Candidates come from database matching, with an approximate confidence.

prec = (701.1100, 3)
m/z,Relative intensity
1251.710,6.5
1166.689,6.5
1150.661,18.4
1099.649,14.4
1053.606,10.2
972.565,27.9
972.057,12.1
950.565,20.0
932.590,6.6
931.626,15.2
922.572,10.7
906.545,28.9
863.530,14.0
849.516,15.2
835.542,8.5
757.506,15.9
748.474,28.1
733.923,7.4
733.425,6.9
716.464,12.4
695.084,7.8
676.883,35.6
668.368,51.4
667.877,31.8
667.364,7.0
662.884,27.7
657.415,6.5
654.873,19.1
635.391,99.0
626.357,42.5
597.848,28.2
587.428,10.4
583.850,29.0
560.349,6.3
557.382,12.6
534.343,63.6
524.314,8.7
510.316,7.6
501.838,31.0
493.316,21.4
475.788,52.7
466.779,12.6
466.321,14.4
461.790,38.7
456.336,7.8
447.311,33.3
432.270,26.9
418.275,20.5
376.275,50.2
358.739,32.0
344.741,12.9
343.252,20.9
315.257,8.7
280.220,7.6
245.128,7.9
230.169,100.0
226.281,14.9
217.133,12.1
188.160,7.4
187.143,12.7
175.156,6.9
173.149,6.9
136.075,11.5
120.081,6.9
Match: (+229.16)-LITLSVQDAPTK(+229.16)K(+229.16) [near certain]
Mods: a TMT 6/10/11-plex tag on the N-terminus, a TMT 6/10/11-plex tag on K12 and a TMT 6/10/11-plex tag on K13
Molecular formula: C87[13C]12H172N19[15N]3O26
Mass error: -2.1 ppm
Intensity explained: 24%
Bonds covered: 7 of 12
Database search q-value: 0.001
Protein match: Microprocessor complex subunit DGCR8 (DGCR8, Q8WYQ5)
Observed mass: 2100.308 Da
Order not shown by the fragments: L4-S5, V6-D8, P10-K12
Assigned peaks: 376.275 -> y1; 931.626 -> y4; 466.321 -> y4++; 501.838 -> y5++; 343.252 -> b1; 456.336 -> b2; 557.382 -> b3; 757.506 -> b5; 1099.649 -> b8; 863.530 -> b12++; 493.316 -> y5-NH3++; 315.257 -> a1; 230.169 -> whole tag

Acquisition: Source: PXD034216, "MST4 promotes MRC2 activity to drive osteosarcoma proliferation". Species: Homo sapiens. Conditions of this sample: strain: SaOS-2; material: osteosarcoma cells; tmt mix: MST4 overexpression and empty vector control, three replicates each. Proteins were digested with trypsin. Mass spectrometer: Orbitrap Fusion. Fragmentation method: HCD.